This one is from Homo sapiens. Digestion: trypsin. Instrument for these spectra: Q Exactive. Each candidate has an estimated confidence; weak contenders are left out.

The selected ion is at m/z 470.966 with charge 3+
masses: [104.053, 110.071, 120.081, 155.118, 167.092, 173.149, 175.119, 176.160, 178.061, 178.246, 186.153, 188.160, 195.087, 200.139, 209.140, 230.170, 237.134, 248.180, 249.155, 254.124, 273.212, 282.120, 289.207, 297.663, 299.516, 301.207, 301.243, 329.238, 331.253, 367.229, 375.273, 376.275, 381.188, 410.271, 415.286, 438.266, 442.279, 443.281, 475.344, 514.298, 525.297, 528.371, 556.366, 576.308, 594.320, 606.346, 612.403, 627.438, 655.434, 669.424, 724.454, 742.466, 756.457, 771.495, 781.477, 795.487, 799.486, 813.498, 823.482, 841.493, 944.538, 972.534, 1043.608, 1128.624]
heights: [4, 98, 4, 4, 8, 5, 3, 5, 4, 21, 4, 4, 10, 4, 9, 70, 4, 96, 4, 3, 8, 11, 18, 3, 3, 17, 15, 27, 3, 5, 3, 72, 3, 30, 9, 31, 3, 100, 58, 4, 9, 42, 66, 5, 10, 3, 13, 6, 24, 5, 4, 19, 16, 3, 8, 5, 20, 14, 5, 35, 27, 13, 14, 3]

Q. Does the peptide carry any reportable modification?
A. Yes - a TMT 6/10/11-plex tag on the N-terminus and a TMT 6/10/11-plex tag on K9.

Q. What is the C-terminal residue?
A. Lysine (K)

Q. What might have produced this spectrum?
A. [TMT6plex]-VNLVSGHVK[TMT6plex] (prob. 0.99)

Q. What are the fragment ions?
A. imm H 110.071, internal GH-CO 167.092, internal GH 195.087, internal HV-CO 209.140, cleaved tag 230.170, internal HV 237.134, internal SGH 282.120, a1 301.243, b1 329.238, y1 376.275, internal VSGH 381.188, a2 415.286, b2 443.281, y2 475.344, a3 528.371, b3 556.366, y3 612.403, a4 627.438, b4 655.434, y4 669.424, b5-H2O 724.454, b5 742.466, y5 756.457, a6 771.495, b6-H2O 781.477, b6 799.486

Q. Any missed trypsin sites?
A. No.

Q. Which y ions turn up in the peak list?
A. y1, y2, y3, y4 and y5.